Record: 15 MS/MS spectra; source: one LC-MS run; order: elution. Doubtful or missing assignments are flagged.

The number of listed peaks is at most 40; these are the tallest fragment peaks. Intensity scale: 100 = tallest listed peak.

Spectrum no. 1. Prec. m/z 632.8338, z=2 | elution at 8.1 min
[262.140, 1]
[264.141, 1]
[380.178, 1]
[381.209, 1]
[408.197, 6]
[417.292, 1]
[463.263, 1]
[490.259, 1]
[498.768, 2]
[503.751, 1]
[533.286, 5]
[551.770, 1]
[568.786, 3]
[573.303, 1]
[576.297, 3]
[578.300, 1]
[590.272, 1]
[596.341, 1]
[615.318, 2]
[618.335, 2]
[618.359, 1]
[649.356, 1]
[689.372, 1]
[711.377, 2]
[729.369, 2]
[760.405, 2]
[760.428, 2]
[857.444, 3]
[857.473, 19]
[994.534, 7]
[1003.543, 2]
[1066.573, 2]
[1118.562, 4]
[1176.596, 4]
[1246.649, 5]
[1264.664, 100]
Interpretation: AQAHPLAAKDDK, very high, 99%
Modifications: none; From protein: Inosine-5'-monophosphate dehydrogenase (guaB, A0A0H3C768); Observed mass: 1263.653 Da; Residues the ladder does not order: A1-Q2, K9-D10
Peak annotations:
* 262.140 = y(2)
* 408.197 = b(4)
* 533.286 = y(10)(2+)
* 576.297 = y(5)
* 596.341 = internal PLAAKD
* 618.335 = b(6)
* 689.372 = b(7)
* 760.405 = b(8)
* 760.428 = y(7)
* 857.473 = y(8)
* 994.534 = y(9)
* 1003.543 = b(10)
* 1118.562 = b(11)
* 1176.596 = y(11)-17
* 1264.664 = precursor

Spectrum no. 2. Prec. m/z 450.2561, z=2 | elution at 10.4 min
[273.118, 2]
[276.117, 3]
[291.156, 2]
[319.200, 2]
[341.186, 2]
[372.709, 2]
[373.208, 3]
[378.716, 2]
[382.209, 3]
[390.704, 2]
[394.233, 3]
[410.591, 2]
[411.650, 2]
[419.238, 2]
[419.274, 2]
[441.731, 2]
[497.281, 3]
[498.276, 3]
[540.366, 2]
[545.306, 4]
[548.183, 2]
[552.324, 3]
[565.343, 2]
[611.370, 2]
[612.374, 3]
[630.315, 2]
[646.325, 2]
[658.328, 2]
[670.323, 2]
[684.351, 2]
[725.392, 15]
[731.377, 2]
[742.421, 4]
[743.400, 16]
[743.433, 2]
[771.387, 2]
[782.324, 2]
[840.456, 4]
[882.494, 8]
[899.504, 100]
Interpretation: RPTAALDR, high, 95%
Modifications: none; From protein: D-xylonate dehydratase (xylD, Q9A9Z2); Observed mass: 898.498 Da; Residues the ladder does not order: P2-T3, L6-D7
Peak annotations:
* 273.118 = y(2)-17
* 497.281 = b(5)
* 545.306 = y(5)
* 725.392 = b(7)
* 743.400 = y(7)
* 899.504 = precursor

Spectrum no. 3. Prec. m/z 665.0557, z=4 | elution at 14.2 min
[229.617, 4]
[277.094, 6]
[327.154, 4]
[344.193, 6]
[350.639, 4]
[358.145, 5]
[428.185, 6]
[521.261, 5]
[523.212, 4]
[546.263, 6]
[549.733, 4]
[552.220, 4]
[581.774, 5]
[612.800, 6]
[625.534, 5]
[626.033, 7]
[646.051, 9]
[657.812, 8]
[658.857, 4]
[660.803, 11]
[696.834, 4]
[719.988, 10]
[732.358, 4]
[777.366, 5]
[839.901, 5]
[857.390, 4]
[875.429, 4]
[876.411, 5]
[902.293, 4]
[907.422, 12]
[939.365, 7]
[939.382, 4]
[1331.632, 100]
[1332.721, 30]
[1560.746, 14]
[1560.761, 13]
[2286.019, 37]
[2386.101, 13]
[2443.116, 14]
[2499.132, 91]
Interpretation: SAGGVEEGASHDPADATHRPDAAPEGR, low, 60%; else anything else, low, 40%
Observed mass: 2656.194 Da
Peak annotations:
* 625.534 = y(25)(4+)
* 660.803 = precursor-17(4+)
* 696.834 = y(13)(2+)
* 732.358 = y(14)(2+)
* 857.390 = y(26)(3+)
* 1560.746 = y(15)
* 2286.019 = y(22)
* 2499.132 = y(25)

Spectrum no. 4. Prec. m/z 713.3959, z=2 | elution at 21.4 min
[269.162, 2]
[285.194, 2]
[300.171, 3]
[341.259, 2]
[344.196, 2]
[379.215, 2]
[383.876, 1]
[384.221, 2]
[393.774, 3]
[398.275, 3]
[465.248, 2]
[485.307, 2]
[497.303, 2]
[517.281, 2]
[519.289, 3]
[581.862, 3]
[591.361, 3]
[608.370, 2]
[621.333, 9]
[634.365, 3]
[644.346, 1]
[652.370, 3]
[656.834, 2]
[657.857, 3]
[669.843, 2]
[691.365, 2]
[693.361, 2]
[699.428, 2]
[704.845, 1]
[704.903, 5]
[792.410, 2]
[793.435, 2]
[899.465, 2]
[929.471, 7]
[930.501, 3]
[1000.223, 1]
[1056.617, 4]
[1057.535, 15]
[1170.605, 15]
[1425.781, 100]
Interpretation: LAAIGAHTSAGTLSR, high, 90%
Modifications: none; From protein: DNA polymerase III subunit gamma/tau (dnaX, A0A0H3C6E2); Observed mass: 1424.777 Da; Residues the ladder does not order: G5-A6, S9-R15
Peak annotations:
* 465.248 = y(9)(2+)
* 497.303 = b(6)
* 517.281 = b(12)-18(2+)
* 621.333 = y(13)(2+)
* 634.365 = b(7)
* 656.834 = y(14)(2+)
* 691.365 = y(7)
* 792.410 = y(8)
* 929.471 = y(9)
* 1057.535 = y(11)
* 1170.605 = y(12)

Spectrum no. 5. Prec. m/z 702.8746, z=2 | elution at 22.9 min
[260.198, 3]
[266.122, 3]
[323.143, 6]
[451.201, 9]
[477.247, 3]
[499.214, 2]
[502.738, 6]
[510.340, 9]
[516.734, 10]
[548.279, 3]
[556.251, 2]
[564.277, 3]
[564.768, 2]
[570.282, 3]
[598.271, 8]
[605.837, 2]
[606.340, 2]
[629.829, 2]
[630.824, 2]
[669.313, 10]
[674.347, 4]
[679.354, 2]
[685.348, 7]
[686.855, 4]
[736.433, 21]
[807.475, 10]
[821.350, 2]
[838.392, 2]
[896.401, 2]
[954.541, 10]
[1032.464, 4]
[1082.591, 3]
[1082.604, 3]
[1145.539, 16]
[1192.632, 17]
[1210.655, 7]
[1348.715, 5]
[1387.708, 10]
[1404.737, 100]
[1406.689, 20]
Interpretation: GHQQFAPEHILK, very high, 99%
Modifications: none; From protein: Chaperone protein ClpB (clpB, Q9A9T4); Observed mass: 1403.735 Da; Residues the ladder does not order: G1-H2, P7-E8
Peak annotations:
* 260.198 = y(2)
* 266.122 = internal HQ
* 323.143 = b(3)
* 451.201 = b(4)
* 477.247 = internal PEHI
* 510.340 = y(4)
* 516.734 = b(9)(2+)
* 564.277 = b(10)-18(2+)
* 564.768 = b(10)-17(2+)
* 570.282 = a(5)
* 598.271 = b(5)
* 605.837 = y(10)(2+)
* 606.340 = y(10)(2+) isotope
* 629.829 = b(11)(2+)
* 669.313 = b(6)
* 736.433 = y(6)
* 807.475 = y(7)
* 954.541 = y(8)
* 1032.464 = b(9)
* 1082.604 = y(9)
* 1145.539 = b(10)
* 1192.632 = y(10)-18
* 1210.655 = y(10)
* 1404.737 = precursor

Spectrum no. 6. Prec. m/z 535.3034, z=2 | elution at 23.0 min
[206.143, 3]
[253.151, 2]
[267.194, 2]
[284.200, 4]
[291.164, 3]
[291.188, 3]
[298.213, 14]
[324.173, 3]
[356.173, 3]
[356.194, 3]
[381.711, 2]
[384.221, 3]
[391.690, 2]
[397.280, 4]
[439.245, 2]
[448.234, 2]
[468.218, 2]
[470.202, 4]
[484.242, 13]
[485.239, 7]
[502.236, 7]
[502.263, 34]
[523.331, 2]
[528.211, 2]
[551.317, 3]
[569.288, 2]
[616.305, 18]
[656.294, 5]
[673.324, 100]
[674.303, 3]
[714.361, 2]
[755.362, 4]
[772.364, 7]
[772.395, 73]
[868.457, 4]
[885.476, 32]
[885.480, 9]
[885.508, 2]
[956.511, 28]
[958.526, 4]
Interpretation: IALVGNPNSGK, very high, 99%
Modifications: none; From protein: Ferrous iron transport protein B (CCNA_00749, A0A0H3C5G5); Observed mass: 1068.592 Da; Residues the ladder does not order: P7-N8, S9-K11
Peak annotations:
* 291.164 = y(3)
* 298.213 = b(3)
* 384.221 = internal LVGN
* 397.280 = b(4)
* 485.239 = y(5)-17
* 502.263 = y(5)
* 551.317 = b(6)-17
* 616.305 = y(6)
* 656.294 = y(7)-17
* 673.324 = y(7)
* 755.362 = y(8)-17
* 772.395 = y(8)
* 868.457 = y(9)-17
* 885.480 = y(9)
* 956.511 = y(10)

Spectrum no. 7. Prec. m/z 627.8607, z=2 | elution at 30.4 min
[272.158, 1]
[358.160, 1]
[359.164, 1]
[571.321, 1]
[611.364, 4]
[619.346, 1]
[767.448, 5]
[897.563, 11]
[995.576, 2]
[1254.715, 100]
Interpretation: LEDLGVSLRPR, low, 60%; else anything else, low, 40%
Observed mass: 1253.707 Da
Peak annotations:
* 358.160 = b(3)
* 571.321 = y(10)(2+)
* 611.364 = y(5)-17
* 619.346 = precursor-17(2+)
* 767.448 = y(7)-17
* 897.563 = y(8)
* 995.576 = y(9)-17
* 1254.715 = precursor

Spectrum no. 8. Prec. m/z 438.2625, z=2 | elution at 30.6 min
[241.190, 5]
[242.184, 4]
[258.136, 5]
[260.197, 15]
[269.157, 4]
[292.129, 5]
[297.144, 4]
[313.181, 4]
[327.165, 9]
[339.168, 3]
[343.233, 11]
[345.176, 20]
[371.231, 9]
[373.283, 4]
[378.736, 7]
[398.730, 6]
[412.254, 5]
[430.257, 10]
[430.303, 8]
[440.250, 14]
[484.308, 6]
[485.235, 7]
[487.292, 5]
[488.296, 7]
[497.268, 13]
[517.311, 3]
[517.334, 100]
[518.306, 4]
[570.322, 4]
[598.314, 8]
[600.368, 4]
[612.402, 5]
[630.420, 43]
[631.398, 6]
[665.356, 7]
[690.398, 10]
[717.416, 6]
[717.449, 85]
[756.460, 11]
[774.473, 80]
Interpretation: TGSISGLLK, very high, 99%
Modifications: none; From protein: Phenylalanine--tRNA ligase alpha subunit (pheS, B8H307); Observed mass: 874.510 Da; Residues the ladder does not order: L8-K9
Peak annotations:
* 242.184 = y(2)-18
* 260.197 = y(2)
* 345.176 = internal GSIS
* 371.231 = internal ISGL
* 373.283 = y(3)
* 378.736 = y(8)-18(2+)
* 430.303 = y(4)
* 485.235 = b(6)-18
* 517.334 = y(5)
* 598.314 = b(7)-18
* 612.402 = y(6)-18
* 630.420 = y(6)
* 717.449 = y(7)
* 756.460 = y(8)-18
* 774.473 = y(8)

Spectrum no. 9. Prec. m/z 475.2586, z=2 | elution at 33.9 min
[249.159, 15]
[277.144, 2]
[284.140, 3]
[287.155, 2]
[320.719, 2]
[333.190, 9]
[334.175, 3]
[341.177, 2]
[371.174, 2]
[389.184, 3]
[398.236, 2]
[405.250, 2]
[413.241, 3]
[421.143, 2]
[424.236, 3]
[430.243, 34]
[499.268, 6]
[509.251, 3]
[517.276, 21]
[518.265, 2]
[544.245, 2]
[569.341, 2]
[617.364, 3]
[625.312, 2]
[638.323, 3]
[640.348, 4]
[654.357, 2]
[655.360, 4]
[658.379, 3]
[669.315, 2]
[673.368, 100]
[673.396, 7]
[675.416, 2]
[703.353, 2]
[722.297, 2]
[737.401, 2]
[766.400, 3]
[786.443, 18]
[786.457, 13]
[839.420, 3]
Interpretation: YLGVSPWK, very high, 99%
Modifications: none; From protein: GPH-family phosphatase (CCNA_01715, A0A0H3C789); Observed mass: 948.503 Da; Residues the ladder does not order: W7-K8
Peak annotations:
* 249.159 = a(2)
* 284.140 = internal PW
* 333.190 = y(2)
* 334.175 = b(3)
* 430.243 = y(3)
* 499.268 = y(4)-18
* 517.276 = y(4)
* 655.360 = y(6)-18
* 673.368 = y(6)
* 786.457 = y(7)

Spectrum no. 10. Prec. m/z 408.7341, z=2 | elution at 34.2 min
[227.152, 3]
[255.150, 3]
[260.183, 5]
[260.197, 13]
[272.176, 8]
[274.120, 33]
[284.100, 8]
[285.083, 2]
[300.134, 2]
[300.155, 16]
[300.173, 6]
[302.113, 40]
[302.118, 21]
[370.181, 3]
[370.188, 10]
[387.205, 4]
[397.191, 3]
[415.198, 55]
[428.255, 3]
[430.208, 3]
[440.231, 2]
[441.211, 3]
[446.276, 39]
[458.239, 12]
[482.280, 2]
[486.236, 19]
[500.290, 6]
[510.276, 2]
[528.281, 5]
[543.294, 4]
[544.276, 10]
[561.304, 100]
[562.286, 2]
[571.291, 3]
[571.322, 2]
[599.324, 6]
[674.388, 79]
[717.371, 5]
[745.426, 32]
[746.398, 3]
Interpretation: AAIDWIK, very high, 99%
Modifications: none; From protein: Polyribonucleotide nucleotidyltransferase (pnp, B8GWZ0); Observed mass: 815.454 Da; Residues the ladder does not order: I6-K7
Peak annotations:
* 260.197 = y(2)
* 272.176 = internal WI-28
* 274.120 = internal DW-28
* 300.155 = internal AID
* 300.173 = internal WI
* 302.113 = internal DW
* 415.198 = internal IDW
* 446.276 = y(3)
* 486.236 = internal AIDW
* 528.281 = internal IDWI
* 543.294 = y(4)-18
* 544.276 = y(4)-17
* 561.304 = y(4)
* 674.388 = y(5)
* 745.426 = y(6)

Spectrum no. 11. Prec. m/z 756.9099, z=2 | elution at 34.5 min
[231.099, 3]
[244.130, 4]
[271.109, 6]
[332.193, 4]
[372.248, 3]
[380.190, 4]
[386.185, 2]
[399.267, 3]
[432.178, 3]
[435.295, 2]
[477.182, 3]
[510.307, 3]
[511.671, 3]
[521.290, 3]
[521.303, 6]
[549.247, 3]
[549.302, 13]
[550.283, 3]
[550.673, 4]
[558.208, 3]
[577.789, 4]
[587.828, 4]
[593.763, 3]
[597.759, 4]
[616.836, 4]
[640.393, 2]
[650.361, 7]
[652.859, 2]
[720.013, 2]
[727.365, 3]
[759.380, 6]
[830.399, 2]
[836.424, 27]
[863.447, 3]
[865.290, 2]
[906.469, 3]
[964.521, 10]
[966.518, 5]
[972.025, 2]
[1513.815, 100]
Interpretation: (-17.03)-QVAGPIKGELAQYR, high, 90%
Modifications: cyclisation to pyroglutamate on the N-terminus; From protein: ATP synthase subunit alpha (atpA, B8H5I2); Observed mass: 1511.805 Da; Residues the ladder does not order: Q1-G4, P5-I6, G8-E9, L10-R14
Peak annotations:
* 521.303 = a(6)
* 549.302 = b(6)
* 587.828 = y(10)(2+)
* 650.361 = y(5)
* 836.424 = y(7)
* 964.521 = y(8)

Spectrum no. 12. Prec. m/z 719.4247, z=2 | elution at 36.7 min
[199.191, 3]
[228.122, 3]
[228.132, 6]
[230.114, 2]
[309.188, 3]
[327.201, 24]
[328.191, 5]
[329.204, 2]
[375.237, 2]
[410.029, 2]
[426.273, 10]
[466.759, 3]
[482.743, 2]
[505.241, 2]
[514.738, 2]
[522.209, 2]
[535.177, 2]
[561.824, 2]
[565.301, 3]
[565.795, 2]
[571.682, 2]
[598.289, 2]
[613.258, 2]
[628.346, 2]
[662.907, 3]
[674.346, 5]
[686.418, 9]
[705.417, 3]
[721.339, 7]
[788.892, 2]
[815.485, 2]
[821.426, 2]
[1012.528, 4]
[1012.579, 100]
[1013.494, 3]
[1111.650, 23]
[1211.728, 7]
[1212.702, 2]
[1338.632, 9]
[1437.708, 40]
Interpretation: NIVVPTQPTITVR, high, 90%
Modifications: none; From protein: Cytosine-specific methyltransferase (CCNA_01085, A0A0H3C5I3); Observed mass: 1436.835 Da; Residues the ladder does not order: N1-I2, P5-Q7, P8-I10, T11-R13
Peak annotations:
* 228.132 = b(2)
* 230.114 = internal TQ
* 309.188 = b(3)-18
* 327.201 = b(3)
* 375.237 = y(3)
* 426.273 = b(4)
* 686.418 = y(6)
* 1012.579 = y(9)
* 1111.650 = y(10)

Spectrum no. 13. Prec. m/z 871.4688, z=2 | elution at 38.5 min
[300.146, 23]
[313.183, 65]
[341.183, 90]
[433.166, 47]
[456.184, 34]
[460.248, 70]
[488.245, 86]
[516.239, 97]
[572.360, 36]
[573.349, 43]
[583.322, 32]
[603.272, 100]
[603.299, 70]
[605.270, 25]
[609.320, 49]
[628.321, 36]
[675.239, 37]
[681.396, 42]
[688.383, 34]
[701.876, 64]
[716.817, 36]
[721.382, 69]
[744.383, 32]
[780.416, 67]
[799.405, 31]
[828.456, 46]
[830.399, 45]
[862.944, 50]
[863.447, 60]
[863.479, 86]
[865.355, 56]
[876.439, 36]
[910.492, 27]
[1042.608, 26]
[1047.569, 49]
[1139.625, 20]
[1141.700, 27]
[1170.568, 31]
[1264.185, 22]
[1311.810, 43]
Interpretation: SPGVFDPNIKDNLGLR, high, 90%
Modifications: none; From protein: Outer membrane protein assembly factor BamA (bamA, A0A0H3C9L0); Observed mass: 1740.923 Da; Residues the ladder does not order: S1-V4, N8-D11, N12-R16
Peak annotations:
* 313.183 = a(4)
* 341.183 = b(4)
* 488.245 = b(5)
* 572.360 = y(5)
* 603.272 = b(6)
* 862.944 = precursor-17(2+)
* 863.447 = precursor-17(2+) isotope
* 1042.608 = y(9)
* 1170.568 = b(11)

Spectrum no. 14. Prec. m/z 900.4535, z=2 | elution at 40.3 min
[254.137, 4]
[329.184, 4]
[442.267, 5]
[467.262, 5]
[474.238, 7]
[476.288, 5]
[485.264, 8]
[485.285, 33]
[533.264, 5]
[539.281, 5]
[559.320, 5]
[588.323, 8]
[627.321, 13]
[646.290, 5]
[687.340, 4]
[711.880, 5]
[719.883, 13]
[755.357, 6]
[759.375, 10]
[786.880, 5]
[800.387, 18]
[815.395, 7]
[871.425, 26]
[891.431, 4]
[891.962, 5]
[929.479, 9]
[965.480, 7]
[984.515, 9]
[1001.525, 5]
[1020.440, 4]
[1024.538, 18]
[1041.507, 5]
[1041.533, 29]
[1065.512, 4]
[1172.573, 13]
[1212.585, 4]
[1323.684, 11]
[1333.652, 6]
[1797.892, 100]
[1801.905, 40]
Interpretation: IGGELSAMGLAEADPAAAR, high, 90%
Modifications: none; From protein: GT1 family glyscosyl transferase (CCNA_01055, A0A0H3C5D1); Observed mass: 1798.892 Da; Residues the ladder does not order: I1-G2, E4-A7, E12-D14, P15-R19
Peak annotations:
* 485.285 = y(5)
* 539.281 = b(6)-18
* 759.375 = b(8)
* 786.880 = y(16)(2+)
* 800.387 = y(8)
* 815.395 = y(17)(2+)
* 871.425 = y(9)
* 891.431 = precursor-18(2+)
* 929.479 = b(10)
* 984.515 = y(10)
* 1041.533 = y(11)
* 1172.573 = y(12)

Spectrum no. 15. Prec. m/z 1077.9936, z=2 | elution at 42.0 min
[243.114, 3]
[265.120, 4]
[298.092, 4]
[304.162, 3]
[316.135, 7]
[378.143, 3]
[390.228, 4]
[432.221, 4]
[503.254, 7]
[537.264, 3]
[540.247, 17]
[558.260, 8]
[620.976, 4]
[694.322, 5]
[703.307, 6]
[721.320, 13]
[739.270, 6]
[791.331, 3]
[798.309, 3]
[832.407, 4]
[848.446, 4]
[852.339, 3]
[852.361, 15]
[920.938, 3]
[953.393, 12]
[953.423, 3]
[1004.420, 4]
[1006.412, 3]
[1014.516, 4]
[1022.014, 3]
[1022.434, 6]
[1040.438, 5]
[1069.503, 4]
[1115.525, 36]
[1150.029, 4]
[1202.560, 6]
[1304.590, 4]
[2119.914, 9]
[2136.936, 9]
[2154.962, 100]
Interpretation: EWIEYMTSPGEDTLAQER, high, 90%
Modifications: none; From protein: non-reducing end alpha-L-arabinofuranosidase (abfA, A0A0H3C6Q9); Observed mass: 2153.973 Da; Residues the ladder does not order: E1-W2, I3-E4, P9-E11, D12-L14, E17-R18
Peak annotations:
* 304.162 = y(2)
* 316.135 = b(2)
* 432.221 = y(3)
* 503.254 = y(4)
* 540.247 = b(4)-18
* 558.260 = b(4)
* 703.307 = b(5)-18
* 721.320 = b(5)
* 832.407 = y(7)
* 852.361 = b(6)
* 953.393 = b(7)
* 1022.434 = b(8)-18
* 1040.438 = b(8)
* 1115.525 = y(10)
* 1202.560 = y(11)
* 2154.962 = precursor

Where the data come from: Sample: Caulobacter vibrioides NA1000. Recorded for this sample: strain: NA1000; medium: PYE. The protease here was trypsin. MS instrument: timsTOF Pro.